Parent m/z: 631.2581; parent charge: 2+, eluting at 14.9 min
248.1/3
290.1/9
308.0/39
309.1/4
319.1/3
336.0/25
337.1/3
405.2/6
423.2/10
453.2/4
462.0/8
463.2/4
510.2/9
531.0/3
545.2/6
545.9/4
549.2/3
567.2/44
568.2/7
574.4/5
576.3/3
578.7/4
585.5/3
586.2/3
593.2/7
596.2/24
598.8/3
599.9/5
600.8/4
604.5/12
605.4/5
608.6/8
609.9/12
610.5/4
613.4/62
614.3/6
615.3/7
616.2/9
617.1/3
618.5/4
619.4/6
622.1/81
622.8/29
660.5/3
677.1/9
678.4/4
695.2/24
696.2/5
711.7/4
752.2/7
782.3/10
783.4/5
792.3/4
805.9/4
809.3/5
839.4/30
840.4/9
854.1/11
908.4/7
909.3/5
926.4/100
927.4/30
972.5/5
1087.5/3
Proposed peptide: (cam)-DYSGSQGGYDR (prob. 0.50); else D(cam)YSGSQGGYDR (prob. 0.35)
Same sequence; the site is what is uncertain.
Precursor neutral mass: 1260.502 Da
Fragment ions under the best match: 290.1 (y2) | 308.0 (a2) | 336.0 (b2) | 405.2 (b3-18) | 423.2 (b3) | 453.2 (y3) | 510.2 (y4) | 545.2 (y10^2) | 567.2 (y5) | 568.2 (y5 13C) | 622.1 (parent-18^2) | 695.2 (b6 or y6) | 752.2 (b7) | 782.3 (y7) | 783.4 (y7 13C) | 792.3 (b8-17) | 809.3 (b8) | 839.4 (y8) | 840.4 (y8 13C) | 908.4 (y9-18) | 926.4 (y9) | 927.4 (y9 13C) | 972.5 (b9) | 1087.5 (b10)

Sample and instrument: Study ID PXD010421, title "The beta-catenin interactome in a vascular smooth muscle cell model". Species of origin: Rattus norvegicus. Recorded for this sample: strain: A10 (ATCC CRL-1476); material: aortic vascular smooth muscle cells; medium: high glucose DMEM with 10% fetal bovine serum; treatment: rabbit serum control pull-down; extract: immunoprecipitate eluate. The protease here was trypsin. MS/MS on LTQ Orbitrap Elite, fragmentation by CID. Fragment m/z values are accurate only to about 0.5.